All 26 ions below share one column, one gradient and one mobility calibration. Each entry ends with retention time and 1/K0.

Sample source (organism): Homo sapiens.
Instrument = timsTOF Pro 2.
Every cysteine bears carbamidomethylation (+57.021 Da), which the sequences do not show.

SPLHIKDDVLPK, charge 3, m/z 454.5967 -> 1/K0 0.838, RT 49.5 min
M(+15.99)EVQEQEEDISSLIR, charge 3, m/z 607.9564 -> 1/K0 0.891, RT 69.4 min
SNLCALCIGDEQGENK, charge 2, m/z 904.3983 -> 1/K0 1.111, RT 57.8 min
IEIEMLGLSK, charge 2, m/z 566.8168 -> 1/K0 0.909, RT 76.2 min
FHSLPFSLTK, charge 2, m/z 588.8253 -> 1/K0 0.933, RT 62.5 min
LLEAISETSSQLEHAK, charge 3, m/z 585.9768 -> 1/K0 0.922, RT 63.2 min
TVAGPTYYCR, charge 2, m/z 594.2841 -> 1/K0 0.928, RT 39.2 min
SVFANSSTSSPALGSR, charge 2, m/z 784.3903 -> 1/K0 1.040, RT 50.9 min
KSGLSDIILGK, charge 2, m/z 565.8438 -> 1/K0 0.918, RT 57.8 min
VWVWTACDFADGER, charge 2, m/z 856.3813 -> 1/K0 1.077, RT 80.8 min
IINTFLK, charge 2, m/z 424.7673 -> 1/K0 0.804, RT 57.1 min
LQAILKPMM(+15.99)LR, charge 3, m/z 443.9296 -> 1/K0 0.831, RT 59.3 min
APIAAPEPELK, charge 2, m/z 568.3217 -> 1/K0 0.919, RT 54.1 min
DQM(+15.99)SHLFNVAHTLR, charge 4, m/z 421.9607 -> 1/K0 0.791, RT 54.3 min
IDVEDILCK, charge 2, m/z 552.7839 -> 1/K0 0.893, RT 73.2 min
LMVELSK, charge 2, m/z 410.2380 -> 1/K0 0.790, RT 51.5 min
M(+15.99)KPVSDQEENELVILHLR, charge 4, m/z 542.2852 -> 1/K0 0.859, RT 65.4 min
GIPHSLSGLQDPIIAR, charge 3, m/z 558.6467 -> 1/K0 0.870, RT 69.5 min
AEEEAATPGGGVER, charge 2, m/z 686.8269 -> 1/K0 0.964, RT 32.4 min
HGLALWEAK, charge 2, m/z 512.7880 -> 1/K0 0.897, RT 52.2 min
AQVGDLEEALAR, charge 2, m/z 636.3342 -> 1/K0 0.972, RT 63.2 min
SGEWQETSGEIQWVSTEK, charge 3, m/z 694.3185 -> 1/K0 0.905, RT 70.1 min
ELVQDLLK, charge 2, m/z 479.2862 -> 1/K0 0.877, RT 67.2 min
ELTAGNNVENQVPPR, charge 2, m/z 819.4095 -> 1/K0 1.065, RT 48.1 min
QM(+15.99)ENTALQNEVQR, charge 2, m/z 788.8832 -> 1/K0 1.034, RT 37.9 min
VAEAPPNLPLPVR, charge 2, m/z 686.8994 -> 1/K0 0.987, RT 71.3 min